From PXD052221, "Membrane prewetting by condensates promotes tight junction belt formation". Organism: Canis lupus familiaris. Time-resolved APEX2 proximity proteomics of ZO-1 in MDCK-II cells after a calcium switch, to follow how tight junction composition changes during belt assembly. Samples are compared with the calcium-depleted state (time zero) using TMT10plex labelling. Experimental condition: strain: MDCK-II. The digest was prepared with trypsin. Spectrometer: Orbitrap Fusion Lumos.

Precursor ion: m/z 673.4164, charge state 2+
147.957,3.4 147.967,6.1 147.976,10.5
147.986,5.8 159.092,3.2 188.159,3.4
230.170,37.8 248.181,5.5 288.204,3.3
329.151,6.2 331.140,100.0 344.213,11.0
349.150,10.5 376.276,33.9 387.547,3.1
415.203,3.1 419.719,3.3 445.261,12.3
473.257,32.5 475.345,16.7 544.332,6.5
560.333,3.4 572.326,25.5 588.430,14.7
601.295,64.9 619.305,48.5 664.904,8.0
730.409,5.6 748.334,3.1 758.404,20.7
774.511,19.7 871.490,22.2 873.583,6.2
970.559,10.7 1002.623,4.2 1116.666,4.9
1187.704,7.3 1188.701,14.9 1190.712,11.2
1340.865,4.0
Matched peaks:
376.276  y1
475.345  y2
588.430  y3
774.511  y4
873.583  y5
1002.623  y6
344.213  b1
473.257  b2
572.326  b3
758.404  b4
871.490  b5
970.559  b6
445.261  a2
544.332  a3
730.409  a4
664.904  parent-NH3²⁺
159.092  immonium W
230.170  tag ion
Proposed sequence: [TMT6plex]-NEVWLVK[TMT6plex]
Est. probability: 99%
Close rivals: none
Molecular formula: C58[13C]8H106N12[15N]2O15; Mass error: +0.8 ppm; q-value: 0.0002; Measured neutral mass: 1344.818 Da; Stretches of unproven order: none